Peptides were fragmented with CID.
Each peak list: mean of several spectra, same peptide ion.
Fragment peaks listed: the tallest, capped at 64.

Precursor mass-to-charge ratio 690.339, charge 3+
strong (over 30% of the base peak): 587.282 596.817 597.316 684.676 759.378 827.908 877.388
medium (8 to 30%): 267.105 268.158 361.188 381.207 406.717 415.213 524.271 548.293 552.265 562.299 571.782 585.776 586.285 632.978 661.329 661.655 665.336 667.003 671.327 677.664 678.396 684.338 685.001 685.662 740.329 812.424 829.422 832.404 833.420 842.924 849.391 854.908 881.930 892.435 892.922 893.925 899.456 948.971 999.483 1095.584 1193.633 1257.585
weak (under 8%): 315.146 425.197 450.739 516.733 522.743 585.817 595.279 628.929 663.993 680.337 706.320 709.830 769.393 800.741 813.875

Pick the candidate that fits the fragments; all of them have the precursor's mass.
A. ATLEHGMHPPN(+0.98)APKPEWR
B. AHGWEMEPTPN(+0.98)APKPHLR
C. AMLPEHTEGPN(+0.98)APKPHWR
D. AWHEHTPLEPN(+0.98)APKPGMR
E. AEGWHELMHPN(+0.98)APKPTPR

ATLEHGMHPPN(+0.98)APKPEWR, listed as A. b and y ions that find a matching peak: 19 for A, 1 for B, 3 for C, 1 for D and 3 for E.

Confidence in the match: 99%
Explained peaks:
y2 361.188
y4 587.282
y6 812.424
y6^2 406.717
y9 1095.584
y9^2 548.293
y10^2 596.817
y11^2 665.336
y13^2 759.378
y14^2 827.908
y15^2 892.435
y15^3 595.279
y16^2 948.971
y16^3 632.978
y17^2 999.483
b4 415.213
b5 552.265
b7 740.329
b8 877.388
b12 1257.585
b16^2 854.908
b3-18 268.158
a8 849.391
parent-18^3 684.338
parent-17^3 684.676
internal EH 267.105
parent-17^3 iso1 685.001
y15^2 iso1 892.922